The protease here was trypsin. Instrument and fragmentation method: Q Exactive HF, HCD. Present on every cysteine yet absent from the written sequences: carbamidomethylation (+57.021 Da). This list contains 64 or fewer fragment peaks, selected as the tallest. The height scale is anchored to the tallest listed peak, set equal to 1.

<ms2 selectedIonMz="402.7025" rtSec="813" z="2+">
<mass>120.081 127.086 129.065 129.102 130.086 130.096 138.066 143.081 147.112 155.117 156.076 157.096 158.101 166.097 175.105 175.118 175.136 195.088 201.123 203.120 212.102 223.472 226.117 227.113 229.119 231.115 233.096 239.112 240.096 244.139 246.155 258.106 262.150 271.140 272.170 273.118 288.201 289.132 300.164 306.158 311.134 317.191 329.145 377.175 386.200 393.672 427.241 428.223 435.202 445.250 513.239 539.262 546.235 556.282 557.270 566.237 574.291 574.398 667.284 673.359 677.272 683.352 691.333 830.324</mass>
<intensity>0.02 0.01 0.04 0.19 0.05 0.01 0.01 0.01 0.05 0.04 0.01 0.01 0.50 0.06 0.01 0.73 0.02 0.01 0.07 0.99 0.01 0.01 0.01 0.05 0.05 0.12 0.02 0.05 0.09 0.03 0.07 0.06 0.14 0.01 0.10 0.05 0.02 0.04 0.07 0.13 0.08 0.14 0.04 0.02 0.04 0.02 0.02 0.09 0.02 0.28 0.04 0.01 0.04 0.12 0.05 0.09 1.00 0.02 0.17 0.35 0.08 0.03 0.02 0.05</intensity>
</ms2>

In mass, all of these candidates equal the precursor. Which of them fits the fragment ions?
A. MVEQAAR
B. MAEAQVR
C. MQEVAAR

MVEQAAR, candidate A.

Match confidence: secure, 99%
Ion assignments: 143.081 internal AA, 175.118 y1, 201.123 internal VE-CO, 203.120 a2, 229.119 internal VE, 231.115 b2, 240.096 internal EQ-H2O, 246.155 y2, 258.106 internal EQ, 271.140 internal QAA, 300.164 y3-NH3, 311.134 internal EQA-H2O, 317.191 y3, 329.145 internal EQA, 427.241 y4-H2O, 428.223 y4-NH3, 445.250 y4, 556.282 y5-H2O, 557.270 y5-NH3, 574.291 y5, 673.359 y6